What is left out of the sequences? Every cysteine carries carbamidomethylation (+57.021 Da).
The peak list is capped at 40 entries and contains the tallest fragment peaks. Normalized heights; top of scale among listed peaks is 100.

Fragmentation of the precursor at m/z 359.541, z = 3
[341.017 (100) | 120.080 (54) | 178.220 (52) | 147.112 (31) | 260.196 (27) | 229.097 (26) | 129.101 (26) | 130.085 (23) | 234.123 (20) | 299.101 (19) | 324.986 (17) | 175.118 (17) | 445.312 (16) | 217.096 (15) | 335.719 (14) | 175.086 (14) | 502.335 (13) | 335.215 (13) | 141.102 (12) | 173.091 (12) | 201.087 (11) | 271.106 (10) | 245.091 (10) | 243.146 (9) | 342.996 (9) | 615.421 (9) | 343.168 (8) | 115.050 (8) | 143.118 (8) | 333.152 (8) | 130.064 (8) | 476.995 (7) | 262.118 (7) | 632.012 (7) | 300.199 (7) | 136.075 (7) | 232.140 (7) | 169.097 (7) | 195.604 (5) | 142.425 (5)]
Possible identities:
- NFAELK(+114.04)IK, high, 99%
Molecular formula: C49H81N13O14
Calculated monoisotopic mass: 1075.6026 Da
Share of listed intensity explained: 34%
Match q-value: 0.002
Protein match: Large ribosomal subunit protein uL30 (RPL7, P18124)
Observed mass: 1075.601 Da
Residues the ladder does not order: N1-F2
Peaks accounted for: imm F = 120.080, y1 = 147.112, y2 = 260.196, y1-H2O = 129.101, y1-NH3 = 130.085, a2 = 234.123, y3 = 502.335, b2-NH3 = 245.091, y4 = 615.421, b3 = 333.152, b2 = 262.118

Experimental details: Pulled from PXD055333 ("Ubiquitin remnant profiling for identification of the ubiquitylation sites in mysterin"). Source species: Homo sapiens. Sample conditions: strain: HEK293T; material: cells; genotype: mysterin RZ finger mutant (H4509A) overexpression; extract: K-ε-GG ubiquitin remnant peptide enrichment. Protease used: trypsin. The instrument was Orbitrap Fusion Lumos, and the fragmentation method was HCD.